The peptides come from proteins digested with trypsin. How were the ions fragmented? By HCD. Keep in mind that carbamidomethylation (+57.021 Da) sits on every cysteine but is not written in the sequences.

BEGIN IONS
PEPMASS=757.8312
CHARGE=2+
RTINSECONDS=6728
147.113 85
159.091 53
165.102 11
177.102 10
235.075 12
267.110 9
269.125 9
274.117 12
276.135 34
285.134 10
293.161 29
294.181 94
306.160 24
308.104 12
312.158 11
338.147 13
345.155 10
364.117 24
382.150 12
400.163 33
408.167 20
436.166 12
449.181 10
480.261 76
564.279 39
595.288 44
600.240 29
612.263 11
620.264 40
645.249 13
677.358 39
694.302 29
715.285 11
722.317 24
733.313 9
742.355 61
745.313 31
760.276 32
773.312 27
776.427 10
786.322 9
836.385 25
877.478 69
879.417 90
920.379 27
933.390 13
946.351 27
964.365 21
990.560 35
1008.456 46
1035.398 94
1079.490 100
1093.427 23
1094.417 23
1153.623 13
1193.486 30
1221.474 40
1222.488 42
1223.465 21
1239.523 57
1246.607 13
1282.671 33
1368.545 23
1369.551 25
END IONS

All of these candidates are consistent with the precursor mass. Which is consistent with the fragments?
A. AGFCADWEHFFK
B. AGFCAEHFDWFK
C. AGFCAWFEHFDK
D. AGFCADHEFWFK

Selected: B, AGFCAEHFDWFK. Counting the matched b and y ions gives 11 for A, 18 for B, 9 for C and 13 for D.

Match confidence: 0.99
Assigned peaks: 147.113 y1, 159.091 immonium W, 267.110 internal EH, 276.135 b3, 285.134 internal HF, 294.181 y2, 308.104 internal FC, 338.147 internal AEH, 400.163 internal HFD, 408.167 a4, 436.166 b4, 449.181 internal FDW, 480.261 y3, 595.288 y4, 620.264 y9 2+, 722.317 y11 2+, 742.355 y5, 745.313 a7, 773.312 b7, 879.417 y6, 920.379 b8, 1008.456 y7, 1035.398 b9, 1079.490 y8, 1193.486 a10, 1221.474 b10, 1222.488 y9-NH3, 1239.523 y9, 1368.545 b11, 1369.551 y10-NH3